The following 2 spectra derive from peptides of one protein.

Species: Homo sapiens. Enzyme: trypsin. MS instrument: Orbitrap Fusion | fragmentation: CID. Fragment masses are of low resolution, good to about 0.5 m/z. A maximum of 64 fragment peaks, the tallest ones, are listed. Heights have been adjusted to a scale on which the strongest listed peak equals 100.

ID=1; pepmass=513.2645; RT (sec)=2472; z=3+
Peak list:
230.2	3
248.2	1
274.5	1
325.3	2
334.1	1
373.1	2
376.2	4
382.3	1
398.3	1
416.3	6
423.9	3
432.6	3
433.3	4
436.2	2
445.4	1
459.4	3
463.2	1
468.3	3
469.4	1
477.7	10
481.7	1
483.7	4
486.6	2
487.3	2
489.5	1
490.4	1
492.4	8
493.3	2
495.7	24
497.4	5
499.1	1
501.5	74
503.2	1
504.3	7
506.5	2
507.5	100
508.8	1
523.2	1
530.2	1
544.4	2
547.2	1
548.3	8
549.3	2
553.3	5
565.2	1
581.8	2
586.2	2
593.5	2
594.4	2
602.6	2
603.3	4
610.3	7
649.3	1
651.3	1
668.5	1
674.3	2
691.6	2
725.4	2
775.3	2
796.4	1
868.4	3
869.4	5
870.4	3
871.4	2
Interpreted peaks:
y1+ +K[TMT6plex] 376.2
y2+ +G 433.3
y3+ +D 548.3
y6++ +TNT 432.6
y7++ +A 468.3
b5+ 504.3
b7+ +VA 674.3
b10++ +TNT 495.7
b11++ +D 553.3
b12++ +G 581.8
y2-NH3+ 416.3
precursor-H2O+++ 507.5
y3+ isotope 549.3
Proposed peptides: {"QGFGNVATNTDGK[TMT6plex]": 0.99}

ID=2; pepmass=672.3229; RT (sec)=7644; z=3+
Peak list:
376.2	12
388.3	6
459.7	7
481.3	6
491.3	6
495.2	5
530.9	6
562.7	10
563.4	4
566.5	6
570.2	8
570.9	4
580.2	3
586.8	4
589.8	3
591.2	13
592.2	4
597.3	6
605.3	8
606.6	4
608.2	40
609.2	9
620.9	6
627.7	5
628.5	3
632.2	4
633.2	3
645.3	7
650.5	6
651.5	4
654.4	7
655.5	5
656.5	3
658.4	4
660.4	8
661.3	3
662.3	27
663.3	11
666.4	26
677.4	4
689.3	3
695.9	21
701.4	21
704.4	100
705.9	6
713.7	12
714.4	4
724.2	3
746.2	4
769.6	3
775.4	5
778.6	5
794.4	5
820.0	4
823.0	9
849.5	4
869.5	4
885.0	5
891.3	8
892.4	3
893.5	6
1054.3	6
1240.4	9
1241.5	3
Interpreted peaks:
y1+ +K[TMT6plex] 376.2
y2+ +D 491.3
y3+ +N 605.3
y4+ +G 662.3
y5+ +L 775.4
y6++ +W 481.3
y7++ +Y 562.7
y10++ +PGE 704.4
y13++ +C[Carbamidomethyl]GL 869.5
b4+ 495.2
b5+ +L 608.2
b8+ +PGE 891.3
b10+ +YW 1240.4
y4-NH3+ 645.3
b5-NH3+ 591.2
precursor-H2O+++ 666.4
b5-NH3+ isotope 592.2
b5+ isotope 609.2
y4+ isotope 663.3
b8+ isotope 892.4
b10+ isotope 1241.5
Proposed peptides: {"NYC[Carbamidomethyl]GLPGEYWLGNDK[TMT6plex]": 0.99}

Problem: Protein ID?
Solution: Fibrinogen beta chain (FGB, P02675).

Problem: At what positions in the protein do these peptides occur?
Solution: QGFGNVATNTDGK (301-313), NYCGLPGEYWLGNDK (314-328).

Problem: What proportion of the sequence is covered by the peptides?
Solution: They account for 28 of the protein's 491 residues (6%).